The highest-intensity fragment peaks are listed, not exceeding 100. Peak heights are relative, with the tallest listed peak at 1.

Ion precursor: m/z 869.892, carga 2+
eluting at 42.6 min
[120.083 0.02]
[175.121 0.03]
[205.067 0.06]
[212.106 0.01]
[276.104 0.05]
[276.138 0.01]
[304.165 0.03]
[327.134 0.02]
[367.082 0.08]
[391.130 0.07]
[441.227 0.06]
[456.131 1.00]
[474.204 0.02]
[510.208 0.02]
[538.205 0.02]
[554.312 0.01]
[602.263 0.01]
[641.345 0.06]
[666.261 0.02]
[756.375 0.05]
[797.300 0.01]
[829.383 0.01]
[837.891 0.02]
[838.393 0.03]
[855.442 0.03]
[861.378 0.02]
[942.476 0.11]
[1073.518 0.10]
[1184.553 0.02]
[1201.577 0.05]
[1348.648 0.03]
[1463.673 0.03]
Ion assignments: F immonium at 120.083 | y(1) at 175.121 | b(2) at 205.067 | b(3)-CH4SO at 212.106 | b(3) at 276.104 | internal FQ at 276.138 | y(2) at 304.165 | b(4)-CH4SO at 327.134 | b(4) at 391.130 | y(3) at 441.227 | b(5)-CH4SO at 474.204 | a(5) at 510.208 | b(5) at 538.205 | y(4) at 554.312 | b(6)-CH4SO at 602.263 | y(5) at 641.345 | b(6) at 666.261 | y(6) at 756.375 | b(7) at 797.300 | parent-CH4SO^2 at 837.891 | parent-CH4SO^2 M+1 at 838.393 | y(7) at 855.442 | parent-NH3^2 at 861.378 | y(8) at 942.476 | y(9) at 1073.518 | y(10)-NH3 at 1184.553 | y(10) at 1201.577 | y(11) at 1348.648 | y(12) at 1463.673
Possible peptides:
- M(ox)GADFQMSVDSIHER (confident)
Mods: oxidation on M1
Molecular formula: C71H111N21O26S2
Calculated mass: 1737.7451 Da
Backbone bonds with an ion: 13 of 14

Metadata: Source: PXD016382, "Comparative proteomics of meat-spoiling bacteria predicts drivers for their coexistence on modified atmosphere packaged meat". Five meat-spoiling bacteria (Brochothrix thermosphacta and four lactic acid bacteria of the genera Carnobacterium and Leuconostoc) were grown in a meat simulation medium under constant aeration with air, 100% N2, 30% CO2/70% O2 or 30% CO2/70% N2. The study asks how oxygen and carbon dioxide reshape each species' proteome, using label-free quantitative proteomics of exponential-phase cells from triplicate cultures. Conditions of this sample: material: bacterial cells; medium: meat simulation medium; time: exponential growth phase. Peptides were generated by digestion with trypsin. Instrument and fragmentation method: Q Exactive HF-X, HCD.